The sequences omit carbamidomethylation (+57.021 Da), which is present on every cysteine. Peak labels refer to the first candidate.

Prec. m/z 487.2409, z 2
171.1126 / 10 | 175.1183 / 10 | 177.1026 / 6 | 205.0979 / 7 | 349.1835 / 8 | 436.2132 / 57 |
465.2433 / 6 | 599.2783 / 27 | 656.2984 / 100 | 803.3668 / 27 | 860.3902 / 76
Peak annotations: 175.1183 y1 +R, 349.1835 y3 +SS, 436.2132 y4 +S, 599.2783 y5 +Y, 656.2984 y6 +G, 803.3668 y7 +F, 860.3902 y8 +G, 171.1126 b2 +LG, 177.1026 GF-CO internal, 205.0979 GF internal
Top hit: LGFGYSSSR
ID confidence: very high
Other contenders: nothing close
Chemical formula: C43H64N12O14; Theoretical neutral mass: 972.4665 Da; Mass error: +0.8 ppm; Intensity explained: 98%; Bonds covered: 7 of 8; Order not fixed by the main ion series: none

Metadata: Digestion protease: trypsin. Measurements were performed with Q Exactive HF as the instrument.